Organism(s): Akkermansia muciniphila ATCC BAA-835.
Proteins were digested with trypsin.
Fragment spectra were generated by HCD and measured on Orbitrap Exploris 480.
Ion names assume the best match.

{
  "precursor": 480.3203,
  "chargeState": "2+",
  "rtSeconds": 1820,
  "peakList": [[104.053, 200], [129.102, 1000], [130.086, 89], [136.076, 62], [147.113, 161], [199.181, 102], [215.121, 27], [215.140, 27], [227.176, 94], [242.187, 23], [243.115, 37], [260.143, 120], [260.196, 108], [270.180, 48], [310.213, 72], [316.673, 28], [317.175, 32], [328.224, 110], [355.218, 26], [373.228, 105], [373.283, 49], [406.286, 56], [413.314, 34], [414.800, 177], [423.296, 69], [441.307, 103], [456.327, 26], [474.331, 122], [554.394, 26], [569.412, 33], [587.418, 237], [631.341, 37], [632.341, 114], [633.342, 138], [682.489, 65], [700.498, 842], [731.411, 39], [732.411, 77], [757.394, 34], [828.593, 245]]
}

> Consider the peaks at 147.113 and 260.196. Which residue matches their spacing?
The difference is 113.083, which corresponds to leucine or isoleucine (L/I), residue mass 113.084.

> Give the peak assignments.
147.113: y1 | 260.196: y2 | 373.283: y3 | 474.331: y4 | 587.418: y5 | 700.498: y6 | 828.593: y7 | 414.800: y7^2 | 260.143: b2 | 373.228: b3 | 129.102: y1-H2O | 130.086: y1-NH3 | 242.187: y2-H2O | 682.489: y6-H2O | 406.286: y7-NH3^2 | 243.115: b2-NH3 | 355.218: b3-H2O | 199.181: LL-CO internal | 215.140: LT internal | 227.176: LL internal | 310.213: LLT-H2O internal | 328.224: LLT internal | 441.307: LLTL internal | 104.053: Imm-M

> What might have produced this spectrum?
MKLLTLLK (99%)

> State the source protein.
UDP-N-acetylmuramoyl-L-alanyl-D-glutamate--2,6-diaminopimelate ligase (murE, B2UPL3), residues 1 to 8.

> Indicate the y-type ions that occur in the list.
y1, y2, y3, y4, y5, y6 and y7.

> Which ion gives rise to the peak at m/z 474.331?
The ion observed at m/z 474.331 is y4. It represents the last 4 residues (TLLK), charge 1+.